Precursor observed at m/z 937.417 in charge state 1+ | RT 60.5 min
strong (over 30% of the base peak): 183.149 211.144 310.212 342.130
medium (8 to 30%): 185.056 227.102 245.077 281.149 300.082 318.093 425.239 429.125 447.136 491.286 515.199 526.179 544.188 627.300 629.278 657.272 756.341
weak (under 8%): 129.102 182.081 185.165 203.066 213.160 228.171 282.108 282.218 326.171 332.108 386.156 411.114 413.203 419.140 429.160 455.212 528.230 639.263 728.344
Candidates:
* DSDEPLVY - 99%
Modified residues: none; Theoretical neutral mass: 936.4076 Da; Source protein: Long-chain-fatty-acid--CoA ligase 1 (ACSL1, P33121); Observed mass: 936.410 Da; Residues whose order the peaks leave open: D1-S2
Explained peaks: 182.081 y1 +Y; 281.149 y2 +V; 491.286 y4 +PL; 203.066 b2 +DS; 318.093 b3 +D; 447.136 b4 +E; 544.188 b5 +P; 657.272 b6 +L; 756.341 b7 +V; 429.125 b4-H2O; 526.179 b5-H2O; 639.263 b6-H2O; 419.140 a4; 629.278 a6; 728.344 a7; 310.212 internal PLV; 332.108 internal SDE; 342.130 internal DEP; 429.160 internal SDEP; 455.212 internal DEPL

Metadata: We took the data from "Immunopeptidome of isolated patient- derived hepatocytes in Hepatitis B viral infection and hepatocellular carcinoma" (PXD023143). Sample organism: Homo sapiens. Sample details: extract: HLA-I bound peptides (immunoprecipitation). Digestion: none; peptides measured without protease treatment. How were the spectra acquired? On Orbitrap Fusion Lumos, using HCD.